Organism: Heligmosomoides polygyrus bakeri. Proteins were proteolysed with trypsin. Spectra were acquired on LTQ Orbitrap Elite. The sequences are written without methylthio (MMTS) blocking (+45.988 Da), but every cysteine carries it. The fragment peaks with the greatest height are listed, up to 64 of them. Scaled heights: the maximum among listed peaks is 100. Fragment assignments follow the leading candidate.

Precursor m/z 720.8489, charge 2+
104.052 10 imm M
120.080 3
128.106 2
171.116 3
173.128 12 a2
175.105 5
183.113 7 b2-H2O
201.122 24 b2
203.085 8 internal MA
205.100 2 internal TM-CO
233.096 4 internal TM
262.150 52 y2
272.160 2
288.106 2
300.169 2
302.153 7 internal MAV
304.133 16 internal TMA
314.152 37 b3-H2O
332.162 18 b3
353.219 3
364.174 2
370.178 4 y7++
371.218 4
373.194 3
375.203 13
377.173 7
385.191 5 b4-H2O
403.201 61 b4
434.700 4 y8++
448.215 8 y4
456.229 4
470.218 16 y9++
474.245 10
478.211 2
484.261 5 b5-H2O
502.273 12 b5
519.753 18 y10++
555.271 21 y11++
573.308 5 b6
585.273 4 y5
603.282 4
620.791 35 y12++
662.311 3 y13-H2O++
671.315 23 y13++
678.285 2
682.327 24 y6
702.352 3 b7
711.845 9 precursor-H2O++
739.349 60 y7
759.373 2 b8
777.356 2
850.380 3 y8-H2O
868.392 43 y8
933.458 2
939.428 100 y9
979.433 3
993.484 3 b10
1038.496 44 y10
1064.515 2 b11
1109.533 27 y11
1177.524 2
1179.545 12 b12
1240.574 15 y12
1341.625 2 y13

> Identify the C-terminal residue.
R, that is, arginine.

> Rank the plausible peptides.
* VTMAVAEGPHADSR | 99%